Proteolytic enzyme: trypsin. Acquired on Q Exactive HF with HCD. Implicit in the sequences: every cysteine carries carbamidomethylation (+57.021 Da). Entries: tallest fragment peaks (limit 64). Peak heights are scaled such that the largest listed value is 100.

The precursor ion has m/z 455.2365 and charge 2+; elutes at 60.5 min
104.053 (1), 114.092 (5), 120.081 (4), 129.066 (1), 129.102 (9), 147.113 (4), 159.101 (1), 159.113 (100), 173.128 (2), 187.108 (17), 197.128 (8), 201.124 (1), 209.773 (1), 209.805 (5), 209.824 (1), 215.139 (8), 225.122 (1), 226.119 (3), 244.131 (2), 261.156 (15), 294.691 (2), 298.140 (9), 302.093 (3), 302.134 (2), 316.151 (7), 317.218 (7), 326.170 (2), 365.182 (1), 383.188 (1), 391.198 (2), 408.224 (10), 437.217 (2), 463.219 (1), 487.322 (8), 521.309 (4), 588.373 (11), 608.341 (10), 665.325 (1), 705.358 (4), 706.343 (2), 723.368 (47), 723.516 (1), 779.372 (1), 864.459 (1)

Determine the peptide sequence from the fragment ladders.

Charge 2+ and m/z 455.2365 put the neutral mass of the precursor at 908.458 Da.

y ladder (C-terminus first), start = water + proton (19.018):
y1 147.113: +128.095 = K
y2 261.156: +114.043 = N
y3 408.224: +147.068 = F
y4 521.309: +113.085 = L/I
y5 608.341: +87.032 = S
y6 723.368: +115.027 = D
From the last y ion up to MH+: 186.10 = a mass that would fit W, or S + V

b series, reading in from the N-terminus, initial value a proton (1.007):
b2 187.108: +186.101 = a mass that would fit S + V
b3 302.134: +115.026 = D

Reading, N- to C-terminus: [186.101]DSLFNK (unresolved stretches are given as masses). Leu and Ile weigh the same, so both are written L.

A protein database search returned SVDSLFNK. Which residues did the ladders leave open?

186.101: SV, 186.100 by calculation
Its calculated mass is 908.460 Da, and the precursor gives 908.458.

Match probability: 0.99
Peaks accounted for: 159.113 = a2, 723.368 = y6, 187.108 = b2, 261.156 = y2, 408.224 = y3, 608.341 = y5, 129.102 = y1-H2O, 298.140 = internal-DSL-H2O, 316.151 = internal-DSL, 521.309 = y4, 120.081 = imm(F), 147.113 = y1, 705.358 = y6-H2O, 302.134 = b3, 244.131 = y2-NH3, 173.128 = internal-SL-CO, 706.343 = y6-NH3, 391.198 = y3-NH3, 463.219 = internal-DSLF, 201.124 = internal-SL